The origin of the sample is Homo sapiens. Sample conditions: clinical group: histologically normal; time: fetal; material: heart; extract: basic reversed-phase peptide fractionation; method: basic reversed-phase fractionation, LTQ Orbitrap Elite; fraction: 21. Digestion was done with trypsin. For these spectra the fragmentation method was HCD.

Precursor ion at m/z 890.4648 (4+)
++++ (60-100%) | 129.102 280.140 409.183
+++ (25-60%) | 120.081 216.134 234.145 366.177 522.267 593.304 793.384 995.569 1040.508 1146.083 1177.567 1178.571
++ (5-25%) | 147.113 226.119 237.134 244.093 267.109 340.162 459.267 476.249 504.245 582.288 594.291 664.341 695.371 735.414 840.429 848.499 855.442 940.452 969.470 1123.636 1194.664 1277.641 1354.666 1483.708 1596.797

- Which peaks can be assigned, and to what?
  y1: 147.113
y2: 234.145
y5: 594.291
y7: 840.429
y8: 969.470
y9: 1040.508
y12: 1354.666
y13: 1483.708
y14: 1596.797
y15^2+: 855.442
y20^2+: 1146.083
b2: 280.140
b3: 409.183
b4: 522.267
b5: 593.304
b6: 664.341
b7: 793.384
b8: 940.452
y1-H2O: 129.102
y2-H2O: 216.134
internal PQ: 226.119
internal HE: 267.109
internal PQN: 340.162
internal KAEF: 476.249
internal PQNLE: 582.288
internal PQNLEI: 695.371
imm. F: 120.081

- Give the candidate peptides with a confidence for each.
  (carb)-VHELAAEFISKPQNLEILEGEKAEFVC(cam)SISK
Conf.: near certain